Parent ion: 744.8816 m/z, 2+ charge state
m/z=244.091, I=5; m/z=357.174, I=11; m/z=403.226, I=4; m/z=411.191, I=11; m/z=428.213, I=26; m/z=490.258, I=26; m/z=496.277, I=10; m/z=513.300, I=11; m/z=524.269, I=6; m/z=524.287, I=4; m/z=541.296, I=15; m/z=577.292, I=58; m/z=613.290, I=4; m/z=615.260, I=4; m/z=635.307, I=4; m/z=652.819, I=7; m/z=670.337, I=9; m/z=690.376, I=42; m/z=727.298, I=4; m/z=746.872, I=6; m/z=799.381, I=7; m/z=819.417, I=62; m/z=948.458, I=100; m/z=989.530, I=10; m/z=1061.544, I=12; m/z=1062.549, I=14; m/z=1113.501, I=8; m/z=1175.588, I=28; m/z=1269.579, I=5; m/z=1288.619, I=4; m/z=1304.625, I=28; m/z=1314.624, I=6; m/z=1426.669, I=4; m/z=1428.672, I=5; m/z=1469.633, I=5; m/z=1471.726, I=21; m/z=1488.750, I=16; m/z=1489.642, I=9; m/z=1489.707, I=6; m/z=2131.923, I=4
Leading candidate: AIENLEEISSIDR, probability 99%
Elemental formula: C62H105N17O25; Error: +1.3 ppm; Matched intensity: 80%; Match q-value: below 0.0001
Assignments:
  244.091 internal-EN
  357.174 internal-IEN
  403.226 y3
  411.191 b4-NH3
  428.213 b4
  490.258 y4
  513.300 a5
  524.269 b5-NH3
  541.296 b5
  577.292 y5
  652.819 y11 2+
  670.337 b6
  690.376 y6
  799.381 b7
  819.417 y7
  948.458 y8
  1061.544 y9
  1062.549 y9 iso1
  1175.588 y10
  1304.625 y11
  1488.750 p

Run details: The digestion used trypsin. Spectrometer: timsTOF Pro.